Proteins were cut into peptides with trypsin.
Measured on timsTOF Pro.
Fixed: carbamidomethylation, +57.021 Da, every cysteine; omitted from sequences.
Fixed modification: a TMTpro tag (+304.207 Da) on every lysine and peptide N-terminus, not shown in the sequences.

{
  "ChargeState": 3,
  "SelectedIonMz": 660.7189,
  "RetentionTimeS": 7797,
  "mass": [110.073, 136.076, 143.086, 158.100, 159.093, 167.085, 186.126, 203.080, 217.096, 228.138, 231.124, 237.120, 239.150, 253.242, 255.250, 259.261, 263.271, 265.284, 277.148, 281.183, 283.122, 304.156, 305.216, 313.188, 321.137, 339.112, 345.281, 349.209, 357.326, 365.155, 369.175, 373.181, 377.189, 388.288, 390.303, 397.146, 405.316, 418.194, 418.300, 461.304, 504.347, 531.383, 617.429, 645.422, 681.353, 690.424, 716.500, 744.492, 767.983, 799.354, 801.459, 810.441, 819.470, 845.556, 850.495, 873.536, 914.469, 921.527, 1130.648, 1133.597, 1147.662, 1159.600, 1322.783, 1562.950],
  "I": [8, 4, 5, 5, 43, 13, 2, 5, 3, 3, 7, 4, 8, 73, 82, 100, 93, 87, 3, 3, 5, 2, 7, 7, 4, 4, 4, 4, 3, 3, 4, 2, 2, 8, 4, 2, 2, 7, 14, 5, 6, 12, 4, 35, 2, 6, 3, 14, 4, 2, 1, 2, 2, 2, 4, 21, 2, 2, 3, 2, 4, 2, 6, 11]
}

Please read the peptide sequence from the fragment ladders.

With m/z 660.7189 and charge 3+, the precursor has a neutral mass of 1979.135 Da.

y series, C-terminal residue first, counted from water plus a proton (19.018):
y? 321.137: +302.119 = a gap that this step does not resolve
y? 418.194: +97.057 = P
y? 850.495: +432.301 = K(+304.21)
y? 921.527: +71.032 = A
From the final y ion to the full peptide (MH+): 1058.62 = a gap that this step does not resolve

b fragments, read from the N-terminus, starting with one proton (1.007):
b1 418.300: +417.293 = L/I with the terminal +304.21
b2 531.383: +113.083 = L/I
b3 645.422: +114.039 = N
b4 744.492: +99.070 = V
b5 873.536: +129.044 = E
b7 1130.648: +257.112 = perhaps A + W, or E + Q (order unknown)
b8 1562.950: +432.302 = K(+304.21)

Across the two ladders, b 873.536 to the complement of y 921.527: 186.09 = W

Reading, N- to C-terminus: LLNVEWAKP[302.119] (unresolved stretches are given as masses). Each L may be isoleucine.

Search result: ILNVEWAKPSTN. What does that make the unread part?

Gap 302.119 -> STN (302.123)
The peptide's calculated mass is 1979.134 Da.

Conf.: secure
Peak assignments:
* 321.137 = y_3
* 418.194 = y_4
* 850.495 = y_5
* 921.527 = y_6
* 418.300 = b_1
* 531.383 = b_2
* 645.422 = b_3
* 744.492 = b_4
* 873.536 = b_5
* 1130.648 = b_7
* 1562.950 = b_8
* 390.303 = a_1
* 617.429 = a_3
* 716.500 = a_4
* 690.424 = internal WAK
* 819.470 = internal EWAK
* 159.093 = imm. W
* 305.216 = whole tag